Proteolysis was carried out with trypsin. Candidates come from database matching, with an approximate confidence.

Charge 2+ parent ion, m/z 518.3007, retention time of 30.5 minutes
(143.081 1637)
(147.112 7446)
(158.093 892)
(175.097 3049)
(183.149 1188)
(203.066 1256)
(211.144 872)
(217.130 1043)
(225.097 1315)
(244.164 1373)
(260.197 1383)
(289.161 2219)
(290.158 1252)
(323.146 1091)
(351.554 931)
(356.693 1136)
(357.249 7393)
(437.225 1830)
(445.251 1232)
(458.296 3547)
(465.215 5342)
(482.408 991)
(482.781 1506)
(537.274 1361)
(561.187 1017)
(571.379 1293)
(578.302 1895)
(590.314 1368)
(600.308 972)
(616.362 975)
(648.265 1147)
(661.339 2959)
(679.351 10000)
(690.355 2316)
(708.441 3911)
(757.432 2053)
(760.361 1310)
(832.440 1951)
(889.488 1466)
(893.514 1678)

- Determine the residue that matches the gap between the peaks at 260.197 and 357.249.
  The observed gap, 97.052, agrees with the residue mass of proline (P), 97.053.

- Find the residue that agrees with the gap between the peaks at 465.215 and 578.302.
  For a gap of 113.087, the match is leucine or isoleucine (L/I), with residue mass 113.084.

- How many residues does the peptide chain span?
  It contains 10 residues.

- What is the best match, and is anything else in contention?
  * AAGQHITPLK, near certain

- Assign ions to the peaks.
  {"679.351": "b7", "147.112": "y1", "357.249": "y3", "465.215": "b5", "708.441": "y6", "458.296": "y4", "661.339": "b7-18", "578.302": "b6", "437.225": "a5", "893.514": "y8", "143.081": "b2", "482.781": "y9^2", "889.488": "b9", "260.197": "y2", "571.379": "y5", "445.251": "b9^2", "183.149": "PL-28 internal", "323.146": "GQH internal", "211.144": "PL internal"}

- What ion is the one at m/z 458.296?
  m/z 458.296 is y4: the last 4 residues (TPLK), charge 1+.

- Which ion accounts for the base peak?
  What appears at m/z 679.351 is b7, namely the first 7 residues (AAGQHIT), charge 1+.

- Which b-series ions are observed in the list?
  b2, b5, b6, b7 and b9.

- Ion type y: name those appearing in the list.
  y1, y2, y3, y4, y5, y6, y8 and y9.